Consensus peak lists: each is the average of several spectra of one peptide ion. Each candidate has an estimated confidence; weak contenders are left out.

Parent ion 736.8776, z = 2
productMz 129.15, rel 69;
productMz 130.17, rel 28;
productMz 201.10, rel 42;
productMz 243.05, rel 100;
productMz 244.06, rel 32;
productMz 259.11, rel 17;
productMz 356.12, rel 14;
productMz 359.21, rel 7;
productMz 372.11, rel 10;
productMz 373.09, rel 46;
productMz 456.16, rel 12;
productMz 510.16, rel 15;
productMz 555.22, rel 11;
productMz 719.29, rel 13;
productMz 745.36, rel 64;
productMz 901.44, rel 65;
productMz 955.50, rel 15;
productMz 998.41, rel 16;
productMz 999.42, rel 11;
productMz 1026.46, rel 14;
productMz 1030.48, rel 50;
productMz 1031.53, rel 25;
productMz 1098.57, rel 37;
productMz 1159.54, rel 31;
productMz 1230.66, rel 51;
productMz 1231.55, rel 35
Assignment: LEAEEGVASTEPIK
Certainty: 90%
PTMs: none; Elemental formula: C63H105N15O25; Calculated monoisotopic mass: 1471.7406 Da; Residues the ladder does not order: L1-E2, G6-V7, A8-K14
Matched peaks: 243.05 b2, 129.15 y1-H2O, 901.44 y9, 745.36 y7, 1230.66 y12, 1030.48 y10, 373.09 y7^2, 1231.55 y12+i, 1159.54 y11, 1031.53 y10+i, 555.22 b5-NH3

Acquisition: Species of origin: Zea mays. The method of fragmentation was HCD. Fragment tolerance: 0.5 m/z.